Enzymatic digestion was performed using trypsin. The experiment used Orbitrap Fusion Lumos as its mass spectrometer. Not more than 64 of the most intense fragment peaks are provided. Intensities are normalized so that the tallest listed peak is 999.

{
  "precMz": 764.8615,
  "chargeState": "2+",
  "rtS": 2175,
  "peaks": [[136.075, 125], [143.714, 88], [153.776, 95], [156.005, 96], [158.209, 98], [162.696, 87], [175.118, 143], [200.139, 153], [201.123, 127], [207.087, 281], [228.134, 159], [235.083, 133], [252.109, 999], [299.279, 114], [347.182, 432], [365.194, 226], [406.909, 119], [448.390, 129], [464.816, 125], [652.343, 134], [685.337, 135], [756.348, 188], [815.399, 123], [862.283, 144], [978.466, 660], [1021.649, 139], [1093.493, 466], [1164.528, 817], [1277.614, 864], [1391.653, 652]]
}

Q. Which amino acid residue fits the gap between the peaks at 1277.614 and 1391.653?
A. The spacing comes out at 114.039. That corresponds to asparagine (N), residue mass 114.043.

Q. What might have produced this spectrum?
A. HNLADYYSNLYR
Confidence: confident, 99%
Other candidates: -

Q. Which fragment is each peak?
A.
- b2, 252.109
- y10, 1277.614
- y9, 1164.528
- y7, 978.466
- y11, 1391.653
- y8, 1093.493
- b3-H2O, 347.182
- b3, 365.194
- precursor-NH3^2+, 756.348
- int(NL), 228.134
- int(NL-CO), 200.139
- y1, 175.118
- y5, 652.343
- b2-NH3, 235.083
- immonium Y, 136.075
- y6, 815.399